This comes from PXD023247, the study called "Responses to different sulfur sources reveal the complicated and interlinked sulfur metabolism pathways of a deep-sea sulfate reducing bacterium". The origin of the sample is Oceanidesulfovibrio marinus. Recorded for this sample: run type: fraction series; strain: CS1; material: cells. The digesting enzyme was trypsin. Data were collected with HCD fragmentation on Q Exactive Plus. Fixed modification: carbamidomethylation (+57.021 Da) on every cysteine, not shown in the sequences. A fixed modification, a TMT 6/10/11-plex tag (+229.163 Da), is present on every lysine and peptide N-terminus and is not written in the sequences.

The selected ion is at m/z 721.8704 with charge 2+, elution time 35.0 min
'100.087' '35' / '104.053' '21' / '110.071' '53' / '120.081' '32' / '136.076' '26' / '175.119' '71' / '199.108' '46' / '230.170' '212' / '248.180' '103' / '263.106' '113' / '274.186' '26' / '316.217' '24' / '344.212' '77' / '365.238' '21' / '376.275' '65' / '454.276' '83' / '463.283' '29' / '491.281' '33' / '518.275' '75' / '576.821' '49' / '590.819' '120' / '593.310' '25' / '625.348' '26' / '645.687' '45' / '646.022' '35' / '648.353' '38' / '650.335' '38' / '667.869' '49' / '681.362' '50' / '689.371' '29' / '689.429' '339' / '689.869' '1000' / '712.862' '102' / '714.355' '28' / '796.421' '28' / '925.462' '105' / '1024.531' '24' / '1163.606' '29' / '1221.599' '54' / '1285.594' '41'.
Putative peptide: NFGTFEVRPM(ox)
Match confidence: 0.70
Next best: NFGTFEVRP(ox)M [0.25]
Protein: HU family DNA-binding protein (DQK91_09315, A0A6P1ZGJ5)
Residues: 47-56
Taxon: Oceanidesulfovibrio marinus
Interpreted peaks for the first candidate: 104.05 -> M immonium, 120.08 -> F immonium, 199.11 -> y2-CH4SO, 230.17 -> intact tag, 263.11 -> y2, 316.22 -> a1, 344.21 -> b1, 454.28 -> y4-CH4SO, 463.28 -> a2, 491.28 -> b2, 518.28 -> y4, 590.82 -> b8++, 689.87 -> precursor-CH4SO++, 712.86 -> precursor-H2O++, 796.42 -> b5, 925.46 -> b6, 1024.53 -> b7, 1163.61 -> b8-NH3